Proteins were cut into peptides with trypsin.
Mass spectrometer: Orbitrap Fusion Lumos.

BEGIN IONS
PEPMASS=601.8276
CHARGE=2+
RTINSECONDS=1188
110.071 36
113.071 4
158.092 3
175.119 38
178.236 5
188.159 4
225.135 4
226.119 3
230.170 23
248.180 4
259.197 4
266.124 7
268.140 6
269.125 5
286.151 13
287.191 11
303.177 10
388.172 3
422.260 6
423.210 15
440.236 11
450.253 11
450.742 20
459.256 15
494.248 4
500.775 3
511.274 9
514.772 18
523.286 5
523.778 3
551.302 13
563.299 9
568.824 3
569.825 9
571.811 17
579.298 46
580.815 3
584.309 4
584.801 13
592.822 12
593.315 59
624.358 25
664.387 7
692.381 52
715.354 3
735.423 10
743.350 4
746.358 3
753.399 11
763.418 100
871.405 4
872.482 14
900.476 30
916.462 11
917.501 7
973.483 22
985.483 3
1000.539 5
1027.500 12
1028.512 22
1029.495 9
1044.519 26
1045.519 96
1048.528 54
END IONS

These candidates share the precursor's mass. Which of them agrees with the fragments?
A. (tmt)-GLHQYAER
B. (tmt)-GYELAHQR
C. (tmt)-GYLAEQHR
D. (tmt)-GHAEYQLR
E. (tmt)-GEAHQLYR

B
Compare the matched b and y ions: 5 for A, 15 for B, 8 for C, 4 for D and 4 for E.

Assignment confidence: 99%
Annotated peaks: {"110.071": "imm H", "158.092": "y(1)-NH3", "175.119": "y(1)", "230.170": "tag ion", "259.197": "a(1)", "266.124": "internal HQ", "286.151": "y(2)-NH3", "287.191": "b(1)", "303.177": "y(2)", "422.260": "a(2)", "423.210": "y(3)-NH3", "440.236": "y(3)", "450.253": "b(2)", "450.742": "b(6)²⁺", "494.248": "y(4)-NH3", "511.274": "y(4)", "514.772": "b(7)²⁺", "551.302": "a(3)", "579.298": "b(3)", "592.822": "precursor-H2O²⁺", "593.315": "precursor-NH3²⁺", "624.358": "y(5)", "664.387": "a(4)", "692.381": "b(4)", "735.423": "a(5)", "753.399": "y(6)", "763.418": "b(5)", "872.482": "a(6)", "900.476": "b(6)", "916.462": "y(7)"}